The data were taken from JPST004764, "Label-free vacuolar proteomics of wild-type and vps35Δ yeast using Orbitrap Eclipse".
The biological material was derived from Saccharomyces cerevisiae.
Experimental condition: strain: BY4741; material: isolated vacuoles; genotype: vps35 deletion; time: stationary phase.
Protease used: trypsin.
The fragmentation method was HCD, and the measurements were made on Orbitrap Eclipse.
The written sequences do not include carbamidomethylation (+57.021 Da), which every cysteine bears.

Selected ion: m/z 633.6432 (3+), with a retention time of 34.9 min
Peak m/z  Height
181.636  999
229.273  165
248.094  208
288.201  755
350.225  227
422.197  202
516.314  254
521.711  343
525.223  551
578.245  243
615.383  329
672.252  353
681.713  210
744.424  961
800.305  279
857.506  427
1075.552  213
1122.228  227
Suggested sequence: HCQVM[Oxidation]QNQLEVIDLR (confidence 0.99)
Elemental formula: C78H131N25O26S2 | Calculated monoisotopic mass: 1897.9139 Da | Mass error: -3.2 ppm | Share of listed intensity explained: 65% | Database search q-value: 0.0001 | Neutral mass: 1897.908 Da | Order not shown by the fragments: H1-V4, N7-Q8, I12-D13, L14-R15
Fragment matches: {"288.201": "y2", "516.314": "y4", "615.383": "y5", "744.424": "y6", "857.506": "y7", "525.223": "b4", "672.252": "b5", "800.305": "b6", "521.711": "b8++", "578.245": "b9++"}